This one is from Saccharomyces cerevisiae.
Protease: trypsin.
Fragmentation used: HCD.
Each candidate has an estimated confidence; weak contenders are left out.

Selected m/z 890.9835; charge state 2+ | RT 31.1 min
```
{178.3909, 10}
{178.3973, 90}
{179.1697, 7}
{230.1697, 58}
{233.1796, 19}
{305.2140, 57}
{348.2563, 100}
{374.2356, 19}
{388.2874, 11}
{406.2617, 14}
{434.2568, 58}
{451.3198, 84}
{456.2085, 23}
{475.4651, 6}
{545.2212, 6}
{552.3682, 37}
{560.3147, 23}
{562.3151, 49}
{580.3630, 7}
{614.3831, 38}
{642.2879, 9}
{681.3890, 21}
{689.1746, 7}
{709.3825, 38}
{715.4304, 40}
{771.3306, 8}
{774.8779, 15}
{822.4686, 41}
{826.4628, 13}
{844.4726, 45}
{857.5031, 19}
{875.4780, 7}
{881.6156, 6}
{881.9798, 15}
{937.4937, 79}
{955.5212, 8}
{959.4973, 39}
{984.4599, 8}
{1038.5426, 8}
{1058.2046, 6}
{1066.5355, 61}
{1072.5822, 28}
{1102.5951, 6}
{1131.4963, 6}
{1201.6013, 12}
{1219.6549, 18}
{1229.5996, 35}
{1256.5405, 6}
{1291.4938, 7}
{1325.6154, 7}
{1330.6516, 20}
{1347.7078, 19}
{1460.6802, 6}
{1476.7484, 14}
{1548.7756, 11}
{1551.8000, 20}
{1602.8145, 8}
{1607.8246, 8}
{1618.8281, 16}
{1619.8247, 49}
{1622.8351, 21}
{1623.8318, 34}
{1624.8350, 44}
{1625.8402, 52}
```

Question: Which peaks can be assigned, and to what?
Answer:
| m/z | ion |
|---|---|
| 451.3198 | y1 |
| 937.4937 | b5 |
| 1066.5355 | b6 |
| 434.2568 | b1 |
| 305.2140 | whole tag |
| 562.3151 | b2 |
| 844.4726 | y4 |
| 822.4686 | b4 |
| 715.4304 | y3 |
| 959.4973 | y5 |
| 709.3825 | b3 |
| 552.3682 | y2 |
| 1229.5996 | b7 |
| 1072.5822 | y6 |
| 681.3890 | a3 |
| 1330.6516 | b8 |
| 1347.7078 | y8 |
| 1219.6549 | y7 |
| 881.9798 | precursor-H2O++ |
| 406.2617 | a1 |
| 826.4628 | y4-H2O |
| 1201.6013 | a7 |
| 1038.5426 | a6 |

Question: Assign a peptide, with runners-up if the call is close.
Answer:
1. (tmtpro)-EQFLDEYTK(tmtpro) (confidence 99%)

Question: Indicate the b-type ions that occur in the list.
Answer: b1, b2, b3, b4, b5, b6, b7 and b8.

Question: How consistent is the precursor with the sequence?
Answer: theoretical_mz=890.9843; error=-0.9 ppm.

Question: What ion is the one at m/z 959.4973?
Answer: m/z 959.4973 is labelled y5, which refers to the last 5 residues (DEYTK), charge 1+.

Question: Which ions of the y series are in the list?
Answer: y1, y2, y3, y4, y5, y6, y7 and y8.